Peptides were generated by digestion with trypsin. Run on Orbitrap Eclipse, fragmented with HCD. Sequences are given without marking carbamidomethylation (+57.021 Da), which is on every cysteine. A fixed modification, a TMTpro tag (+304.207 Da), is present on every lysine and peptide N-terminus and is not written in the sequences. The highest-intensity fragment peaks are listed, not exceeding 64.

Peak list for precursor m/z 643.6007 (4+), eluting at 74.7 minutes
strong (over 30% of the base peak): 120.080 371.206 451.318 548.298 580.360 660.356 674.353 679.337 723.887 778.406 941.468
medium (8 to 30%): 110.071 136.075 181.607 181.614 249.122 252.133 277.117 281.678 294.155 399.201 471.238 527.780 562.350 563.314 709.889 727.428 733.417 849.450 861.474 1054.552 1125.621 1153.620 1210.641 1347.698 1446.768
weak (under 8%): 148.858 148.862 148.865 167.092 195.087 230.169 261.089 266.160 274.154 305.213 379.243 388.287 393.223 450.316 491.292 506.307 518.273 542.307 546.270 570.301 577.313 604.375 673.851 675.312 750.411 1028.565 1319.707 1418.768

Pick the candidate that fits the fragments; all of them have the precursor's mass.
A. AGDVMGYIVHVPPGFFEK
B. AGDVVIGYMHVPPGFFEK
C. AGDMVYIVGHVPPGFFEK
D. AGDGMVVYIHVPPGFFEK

AGDMVYIVGHVPPGFFEK, listed as C. Matched b and y ion counts: 14 for A, 13 for B, 20 for C and 13 for D.

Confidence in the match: very high, 99%
Matched peaks:
- 110.071: imm H
- 120.080: imm F
- 136.075: imm Y
- 167.092: internal GH-CO
- 195.087: internal GH
- 249.122: internal FE-CO
- 252.133: internal PPG
- 277.117: internal FE
- 281.678: y2-H2O²⁺
- 294.155: internal VGH
- 305.213: cleaved tag
- 393.223: internal VGHV
- 399.201: internal PPGF
- 451.318: y1
- 546.270: internal PPGFF
- 548.298: b3
- 562.350: y2-H2O
- 563.314: y7²⁺
- 580.360: y2
- 674.353: b10²⁺
- 675.312: internal PPGFFE
- 679.337: b4
- 709.889: y10²⁺
- 723.887: b11²⁺
- 727.428: y3
- 750.411: y11-H2O²⁺
- 778.406: b5
- 849.450: b14²⁺
- 941.468: b6
- 1028.565: y6
- 1054.552: b7
- 1125.621: y7
- 1153.620: b8
- 1210.641: b9
- 1319.707: a10
- 1347.698: b10
- 1418.768: y10
- 1446.768: b11